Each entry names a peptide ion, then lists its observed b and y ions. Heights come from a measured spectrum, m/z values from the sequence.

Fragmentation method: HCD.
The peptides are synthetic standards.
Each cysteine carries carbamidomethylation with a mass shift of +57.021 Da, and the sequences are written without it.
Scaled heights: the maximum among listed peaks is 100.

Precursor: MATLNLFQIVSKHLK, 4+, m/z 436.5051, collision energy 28
147.113 (16) <y1>
203.085 (14) <b2>
260.197 (10) <y2>
304.133 (27) <b3>
306.695 (4) <y5²⁺>
356.229 (11) <y6²⁺>
367.226 (9) <y9³⁺>
397.256 (16) <y3>
404.920 (3) <y10³⁺>
412.771 (30) <y7²⁺>
417.217 (10) <b4>
476.801 (43) <y8²⁺>
525.351 (4) <y4>
531.260 (26) <b5>
550.335 (100) <y9²⁺>
606.877 (29) <y10²⁺>
612.383 (43) <y5>
644.344 (14) <b6>
663.898 (24) <y11²⁺>
711.451 (58) <y6>
720.440 (14) <y12²⁺>
806.483 (4) <y14²⁺>
824.535 (31) <y7>
952.594 (7) <y8>
1099.662 (4) <y9>

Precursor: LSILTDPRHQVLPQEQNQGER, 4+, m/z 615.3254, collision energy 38
175.119 (52) <y1>
201.123 (100) <b2>
314.207 (21) <b3>
361.183 (54) <y3>
427.292 (6) <b4>
489.242 (45) <y4>
517.293 (7) <b9²⁺>
543.252 (7) <y9²⁺>
581.322 (27) <b10²⁺>
603.284 (81) <y5>
630.857 (22) <b11²⁺>
643.366 (17) <b6>
687.399 (6) <b12²⁺>
860.386 (51) <y7>
908.464 (33) <y15²⁺>
988.444 (13) <y8>
1085.497 (60) <y9>
1260.706 (6) <b11>

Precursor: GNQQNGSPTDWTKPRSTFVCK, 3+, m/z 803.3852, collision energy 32
147.113 (21) <y1>
172.072 (33) <b2>
300.130 (31) <b3>
307.143 (56) <y2>
406.212 (12) <y3>
428.189 (10) <b4>
497.761 (13) <y8²⁺>
553.280 (6) <y4>
561.808 (6) <y9²⁺>
612.332 (8) <y10²⁺>
705.372 (33) <y11²⁺>
741.360 (8) <y6>
762.885 (15) <y12²⁺>
813.409 (12) <y13²⁺>
861.935 (100) <y14²⁺>
905.451 (27) <y15²⁺>
933.962 (44) <y16²⁺>
990.983 (44) <y17²⁺>
994.514 (52) <y8>
1051.506 (6) <b19²⁺>
1055.013 (12) <y18²⁺>
1223.656 (23) <y10>
1409.736 (13) <y11>
1722.863 (6) <y14>

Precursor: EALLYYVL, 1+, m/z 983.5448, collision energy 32
132.102 (1) <y1>
201.087 (42) <b2>
231.170 (13) <y2>
314.171 (100) <b3>
427.255 (40) <b4>
590.318 (24) <b5>
753.382 (9) <b6>

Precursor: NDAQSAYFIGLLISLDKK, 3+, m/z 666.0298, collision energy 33
147.113 (8) <y1>
230.077 (85) <b2>
275.208 (27) <y2>
301.114 (41) <b3>
390.235 (10) <y3>
408.763 (3) <y7²⁺>
429.173 (4) <b4>
493.816 (6) <y9²⁺>
503.319 (10) <y4>
550.358 (5) <y10²⁺>
587.242 (4) <b6>
590.351 (46) <y5>
623.892 (12) <y11²⁺>
703.435 (42) <y6>
705.424 (15) <y12²⁺>
740.942 (9) <y13²⁺>
750.305 (7) <b7>
784.458 (23) <y14²⁺>
816.519 (42) <y7>
848.488 (7) <y15²⁺>
884.006 (10) <y16²⁺>
897.374 (6) <b8>
929.603 (15) <y8>
941.520 (2) <y17²⁺>
986.624 (100) <y9>
1067.479 (3) <b10>
1099.708 (35) <y10>
1246.777 (28) <y11>
1409.840 (12) <y12>
1480.877 (3) <y13>
1567.909 (4) <y14>

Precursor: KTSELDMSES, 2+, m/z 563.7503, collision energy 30
106.050 (100) <y1>
230.150 (7) <b2>
235.092 (24) <y2>
317.182 (4) <b3>
322.124 (22) <y3>
337.671 (4) <b6²⁺>
446.225 (17) <b4>
446.708 (11) <b8²⁺>
453.165 (6) <y4>
511.229 (4) <b9²⁺>
559.309 (44) <b5>
568.192 (4) <y5>
674.336 (93) <b6>
805.376 (94) <b7>
892.408 (80) <b8>
1021.451 (56) <b9>

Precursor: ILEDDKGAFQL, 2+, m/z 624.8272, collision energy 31
132.102 (14) <y1>
227.175 (68) <b2>
260.160 (7) <y2>
447.222 (6) <y8²⁺>
586.272 (4) <b5>
663.382 (9) <y6>
714.367 (4) <b6>
771.388 (4) <b7>
778.409 (16) <y7>
842.425 (16) <b8>
893.436 (36) <y8>
989.494 (18) <b9>
1022.479 (100) <y9>
1117.552 (7) <b10>
1135.563 (27) <y10>

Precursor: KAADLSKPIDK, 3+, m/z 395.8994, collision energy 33
147.113 (35) <y1>
200.139 (2) <b2>
236.642 (28) <y4²⁺>
262.140 (72) <y2>
271.176 (7) <b3>
375.224 (20) <y3>
386.203 (19) <b4>
400.747 (7) <y7²⁺>
472.277 (100) <y4>
493.779 (7) <y9²⁺>
499.287 (7) <b5>
529.298 (11) <y10²⁺>
586.320 (6) <b6>
600.372 (11) <y5>
687.404 (22) <y6>
714.414 (4) <b7>
800.488 (6) <y7>
915.515 (7) <y8>